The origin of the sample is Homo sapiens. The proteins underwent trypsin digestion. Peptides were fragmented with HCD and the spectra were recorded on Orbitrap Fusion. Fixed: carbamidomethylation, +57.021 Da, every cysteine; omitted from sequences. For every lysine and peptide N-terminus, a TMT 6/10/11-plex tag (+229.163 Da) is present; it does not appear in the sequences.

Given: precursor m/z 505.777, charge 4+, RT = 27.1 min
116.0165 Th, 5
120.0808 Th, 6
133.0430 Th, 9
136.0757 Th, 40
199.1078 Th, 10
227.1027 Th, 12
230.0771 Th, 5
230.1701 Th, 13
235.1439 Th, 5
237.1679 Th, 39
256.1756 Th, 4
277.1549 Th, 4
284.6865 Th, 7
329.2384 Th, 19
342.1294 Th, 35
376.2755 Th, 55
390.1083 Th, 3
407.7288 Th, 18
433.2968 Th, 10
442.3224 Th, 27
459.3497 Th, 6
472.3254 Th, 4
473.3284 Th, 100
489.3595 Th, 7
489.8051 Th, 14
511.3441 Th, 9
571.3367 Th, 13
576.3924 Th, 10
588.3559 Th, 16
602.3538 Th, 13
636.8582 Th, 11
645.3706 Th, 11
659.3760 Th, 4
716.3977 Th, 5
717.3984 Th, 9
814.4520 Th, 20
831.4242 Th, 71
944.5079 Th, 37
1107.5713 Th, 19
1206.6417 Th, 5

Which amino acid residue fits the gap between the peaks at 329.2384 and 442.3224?
The spacing comes out at 113.0840. That corresponds to leucine or isoleucine (L/I), residue mass 113.0841.

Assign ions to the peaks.
133.0430 (C(cam) immonium); 136.0757 (Y immonium); 199.1078 (int. PE-28); 227.1027 (int. PE); 230.0771 (int. GGD); 230.1701 (cleaved tag); 237.1679 (y2^2); 277.1549 (int. IY); 329.2384 (b1); 342.1294 (int. PED); 376.2755 (y1); 390.1083 (int. CGGD); 407.7288 (y5^2); 442.3224 (b2); 473.3284 (y2); 588.3559 (y3); 602.3538 (b3); 659.3760 (b4); 716.3977 (b5); 717.3984 (y4); 814.4520 (y5); 831.4242 (b6); 944.5079 (b7); 1107.5713 (b8); 1206.6417 (b9)

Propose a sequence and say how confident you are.
VLCGGDIYVPEDPK (99%)

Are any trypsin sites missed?
It has none.

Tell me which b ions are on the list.
b1, b2, b3, b4, b5, b6, b7, b8 and b9.

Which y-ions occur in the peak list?
y1, y2, y3, y4 and y5.